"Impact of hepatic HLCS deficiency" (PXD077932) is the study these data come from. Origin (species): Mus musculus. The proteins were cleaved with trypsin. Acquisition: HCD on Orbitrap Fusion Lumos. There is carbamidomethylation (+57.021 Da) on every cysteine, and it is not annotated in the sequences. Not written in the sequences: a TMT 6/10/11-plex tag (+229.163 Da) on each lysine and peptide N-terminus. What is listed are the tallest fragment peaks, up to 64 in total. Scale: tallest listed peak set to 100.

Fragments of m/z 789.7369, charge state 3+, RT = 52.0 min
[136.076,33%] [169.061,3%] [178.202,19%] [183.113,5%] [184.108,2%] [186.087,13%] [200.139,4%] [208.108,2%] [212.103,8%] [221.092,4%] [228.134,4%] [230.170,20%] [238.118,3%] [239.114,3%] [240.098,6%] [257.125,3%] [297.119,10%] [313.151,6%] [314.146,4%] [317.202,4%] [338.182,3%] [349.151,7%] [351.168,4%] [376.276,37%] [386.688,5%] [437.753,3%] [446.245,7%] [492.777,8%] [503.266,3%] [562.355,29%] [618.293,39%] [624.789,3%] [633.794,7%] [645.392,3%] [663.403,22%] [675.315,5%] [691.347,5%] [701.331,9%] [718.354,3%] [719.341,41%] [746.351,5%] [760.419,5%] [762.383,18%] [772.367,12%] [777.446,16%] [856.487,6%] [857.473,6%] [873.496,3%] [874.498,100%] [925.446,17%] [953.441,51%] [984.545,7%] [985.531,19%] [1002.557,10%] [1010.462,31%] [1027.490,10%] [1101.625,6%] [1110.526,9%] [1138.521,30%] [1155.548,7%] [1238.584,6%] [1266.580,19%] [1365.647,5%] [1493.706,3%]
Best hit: SEGDTAYGQQVQPNTWK [99%]
Mods: only the fixed ones; Monoisotopic mass: 2366.1908 Da; Share of listed intensity explained: 84%; Bond coverage: 15 of 16; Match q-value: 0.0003; Protein: Lipoma-preferred partner homolog (Lpp, Q8BFW7); Protein's organism: Mus musculus; Precursor neutral mass: 2366.189 Da; Order taken from the database: A6-Y7
Fragment ions: 136.076 [Y immonium], 184.108 [internal PN-CO], 186.087 [internal GQ], 200.139 [internal QV-CO], 212.103 [internal PN], 221.092 [internal YG], 228.134 [internal QV], 230.170 [whole tag], 257.125 [internal QQ], 313.151 [internal PNT], 314.146 [internal GQQ], 317.202 [b1], 349.151 [internal YGQ], 376.276 [y1], 437.753 [y5++], 446.245 [b2], 492.777 [y6-H2O++], 503.266 [b3], 562.355 [y2], 618.293 [b4], 645.392 [y3-H2O], 663.403 [y3], 691.347 [a5], 701.331 [b5-H2O], 719.341 [b5], 760.419 [y4-NH3], 772.367 [b6-H2O], 777.446 [y4], 856.487 [y5-H2O], 857.473 [y5-NH3], 874.498 [y5], 925.446 [a7], 953.441 [b7], 984.545 [y6-H2O], 985.531 [y6-NH3], 1002.557 [y6], 1010.462 [b8], 1101.625 [y7], 1110.526 [a9], 1138.521 [b9], 1238.584 [a10], 1266.580 [b10], 1365.647 [b11], 1493.706 [b12]